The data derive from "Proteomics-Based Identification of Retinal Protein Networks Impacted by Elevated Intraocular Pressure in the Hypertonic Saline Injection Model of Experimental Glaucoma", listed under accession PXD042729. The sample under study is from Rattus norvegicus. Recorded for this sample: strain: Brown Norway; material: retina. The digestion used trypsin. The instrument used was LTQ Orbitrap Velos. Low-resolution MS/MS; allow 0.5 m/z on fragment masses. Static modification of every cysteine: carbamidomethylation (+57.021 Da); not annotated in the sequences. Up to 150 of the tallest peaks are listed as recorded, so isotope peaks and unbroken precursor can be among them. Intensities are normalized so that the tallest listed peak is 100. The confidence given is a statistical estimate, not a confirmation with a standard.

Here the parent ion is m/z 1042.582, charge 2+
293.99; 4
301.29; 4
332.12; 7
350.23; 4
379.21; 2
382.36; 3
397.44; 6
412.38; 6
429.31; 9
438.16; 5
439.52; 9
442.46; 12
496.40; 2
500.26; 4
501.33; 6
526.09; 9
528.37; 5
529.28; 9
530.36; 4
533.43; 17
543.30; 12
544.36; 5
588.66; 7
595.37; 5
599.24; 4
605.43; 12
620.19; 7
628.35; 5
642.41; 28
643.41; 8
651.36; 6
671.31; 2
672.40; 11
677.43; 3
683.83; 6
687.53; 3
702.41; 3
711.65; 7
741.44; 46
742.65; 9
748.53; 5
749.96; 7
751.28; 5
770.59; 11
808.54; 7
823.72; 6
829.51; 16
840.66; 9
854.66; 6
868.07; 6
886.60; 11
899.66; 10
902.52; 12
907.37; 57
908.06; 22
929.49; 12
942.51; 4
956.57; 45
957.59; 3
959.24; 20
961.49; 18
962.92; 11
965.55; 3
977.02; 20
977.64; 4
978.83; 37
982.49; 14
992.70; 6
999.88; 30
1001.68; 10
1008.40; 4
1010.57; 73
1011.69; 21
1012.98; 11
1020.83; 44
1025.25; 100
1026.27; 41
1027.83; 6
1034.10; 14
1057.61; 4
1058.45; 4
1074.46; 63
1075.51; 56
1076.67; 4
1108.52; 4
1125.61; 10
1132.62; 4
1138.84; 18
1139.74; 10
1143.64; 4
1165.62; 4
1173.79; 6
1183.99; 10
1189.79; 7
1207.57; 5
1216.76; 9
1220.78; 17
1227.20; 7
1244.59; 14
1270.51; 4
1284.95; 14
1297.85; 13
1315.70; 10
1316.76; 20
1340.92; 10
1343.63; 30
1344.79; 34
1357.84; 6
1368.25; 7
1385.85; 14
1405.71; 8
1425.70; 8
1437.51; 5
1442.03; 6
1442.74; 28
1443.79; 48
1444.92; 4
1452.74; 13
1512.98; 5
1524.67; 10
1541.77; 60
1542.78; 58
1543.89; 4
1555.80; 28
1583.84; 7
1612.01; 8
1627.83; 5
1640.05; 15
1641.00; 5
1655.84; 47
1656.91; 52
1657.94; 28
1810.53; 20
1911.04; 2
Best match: GVDRTPYLGDVAVVVNPGKK
P(correct): 99%
PTMs: none
Calculated mass: 2083.1426 Da
Matched intensity: 40%
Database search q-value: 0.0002
Protein: Dihydropyrimidinase-related protein 5 (Dpysl5, Q9JHU0)
Residues: 486-505
Protein's organism: Rattus norvegicus
Identified fragments:
332.12	y3
429.31	y4
543.30	y5
642.41	y6
741.44	y7
1010.57	y10
1125.61	y11
1555.80	y15
1656.91	y16
907.37	y17^2
529.28	b5
902.52	b8
1074.46	b10
1244.59	b12
1343.63	b13
672.40	b13^2
1442.74	b14
1541.77	b15
1655.84	b16
1108.52	y11-NH3
1165.62	y12-NH3
1911.04	y18-NH3
942.51	b9-NH3
1425.70	b14-NH3
1524.67	b15-NH3
501.33	a5
1315.70	a13
1627.83	a16
530.36	b5 isotope
544.36	y5 isotope
643.41	y6 isotope
1011.69	y10 isotope
1542.78	b15 isotope
1657.94	y16 isotope